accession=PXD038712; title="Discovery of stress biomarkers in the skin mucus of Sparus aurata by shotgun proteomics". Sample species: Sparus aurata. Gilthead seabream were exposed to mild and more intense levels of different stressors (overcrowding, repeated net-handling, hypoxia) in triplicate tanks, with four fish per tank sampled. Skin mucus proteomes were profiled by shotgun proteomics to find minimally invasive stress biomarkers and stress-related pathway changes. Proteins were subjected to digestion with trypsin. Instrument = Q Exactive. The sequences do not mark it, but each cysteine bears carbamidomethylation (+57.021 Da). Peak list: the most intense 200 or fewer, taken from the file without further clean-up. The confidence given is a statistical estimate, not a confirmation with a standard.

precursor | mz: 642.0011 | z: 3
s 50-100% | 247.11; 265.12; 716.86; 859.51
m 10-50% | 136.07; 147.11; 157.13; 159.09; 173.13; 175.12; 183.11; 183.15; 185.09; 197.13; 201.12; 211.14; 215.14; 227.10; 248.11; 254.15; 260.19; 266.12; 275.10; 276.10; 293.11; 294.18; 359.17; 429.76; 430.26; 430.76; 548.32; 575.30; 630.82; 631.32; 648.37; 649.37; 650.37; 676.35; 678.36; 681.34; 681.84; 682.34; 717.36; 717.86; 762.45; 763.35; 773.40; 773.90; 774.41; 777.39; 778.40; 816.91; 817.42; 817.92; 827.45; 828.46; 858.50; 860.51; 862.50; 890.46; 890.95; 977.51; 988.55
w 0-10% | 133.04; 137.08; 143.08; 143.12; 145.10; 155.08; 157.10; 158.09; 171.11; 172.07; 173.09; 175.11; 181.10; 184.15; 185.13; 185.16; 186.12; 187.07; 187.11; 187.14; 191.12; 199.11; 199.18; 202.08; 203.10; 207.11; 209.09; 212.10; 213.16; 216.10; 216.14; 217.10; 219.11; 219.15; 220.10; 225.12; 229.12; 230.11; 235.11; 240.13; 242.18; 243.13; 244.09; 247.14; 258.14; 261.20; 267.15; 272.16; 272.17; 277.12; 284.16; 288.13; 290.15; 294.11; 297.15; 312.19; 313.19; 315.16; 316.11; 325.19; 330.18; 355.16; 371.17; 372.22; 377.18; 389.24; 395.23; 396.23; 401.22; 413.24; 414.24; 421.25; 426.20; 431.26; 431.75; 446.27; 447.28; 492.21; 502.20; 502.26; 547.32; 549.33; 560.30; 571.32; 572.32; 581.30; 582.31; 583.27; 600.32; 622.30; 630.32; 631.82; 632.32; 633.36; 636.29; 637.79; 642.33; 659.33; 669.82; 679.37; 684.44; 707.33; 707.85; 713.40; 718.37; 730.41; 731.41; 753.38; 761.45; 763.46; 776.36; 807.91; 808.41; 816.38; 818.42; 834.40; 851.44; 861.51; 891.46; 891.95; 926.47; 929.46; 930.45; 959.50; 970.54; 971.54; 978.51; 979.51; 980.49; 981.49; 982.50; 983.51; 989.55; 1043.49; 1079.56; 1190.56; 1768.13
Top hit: VTAFTQDAISLTTGEELK
P(correct): 99%
Competing matches: none close
Explained intensity: 14%
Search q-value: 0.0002
Peak identities:
147.11 y1
173.13 a2
183.11 b2-H2O
201.12 b2
242.18 y2-H2O
254.15 b3-H2O
260.19 y2
261.20 y2 iso1
272.16 b3
389.24 y3
401.22 b4-H2O
502.26 b5-H2O
575.30 y5
630.32 b6-H2O
659.33 y6-NH3
676.35 y6
753.38 y14++
763.35 b7
777.39 y7
778.40 y7 iso1
816.38 b8-H2O
834.40 b8
930.45 b9-NH3
959.50 y9-H2O
977.51 y9
978.51 y9 iso1
979.51 y9 iso2